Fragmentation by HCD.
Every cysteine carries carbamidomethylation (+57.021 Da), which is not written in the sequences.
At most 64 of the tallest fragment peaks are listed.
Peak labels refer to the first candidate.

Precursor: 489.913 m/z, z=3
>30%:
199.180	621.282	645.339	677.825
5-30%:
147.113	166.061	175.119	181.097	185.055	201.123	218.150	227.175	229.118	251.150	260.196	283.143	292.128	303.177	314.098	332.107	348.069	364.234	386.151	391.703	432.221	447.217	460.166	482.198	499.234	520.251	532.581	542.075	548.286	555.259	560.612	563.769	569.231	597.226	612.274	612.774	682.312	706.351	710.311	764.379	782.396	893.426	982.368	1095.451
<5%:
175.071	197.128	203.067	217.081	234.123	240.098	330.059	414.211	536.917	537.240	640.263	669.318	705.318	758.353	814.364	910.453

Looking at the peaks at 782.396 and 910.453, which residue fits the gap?
The step is 128.057; glutamine (Q) has residue mass 128.059 and matches it.

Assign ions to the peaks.
147.113,y(1)
260.196,y(2)
548.286,y(4)
645.339,y(5)
782.396,y(6)
391.703,y(6)^2+
910.453,y(7)
520.251,y(8)^2+
563.769,y(9)^2+
621.282,y(10)^2+
677.825,y(11)^2+
227.175,b(2)
893.426,y(7)-NH3
447.217,y(7)-NH3^2+
555.259,y(9)-NH3^2+
612.274,y(10)-H2O^2+
612.774,y(10)-NH3^2+
199.180,a(2)
175.071,int. DS-CO
185.055,int. DS-H2O
201.123,int. LD-CO
203.067,int. DS
217.081,int. SE
229.118,int. LD
314.098,int. DSE-H2O
332.107,int. DSE
386.151,int. PCQ
460.166,int. DSEQ
482.198,int. SEQH
499.234,int. PCQL

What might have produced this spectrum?
  LLDSEQHPCQLK [secure, 99%]

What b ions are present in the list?
b2.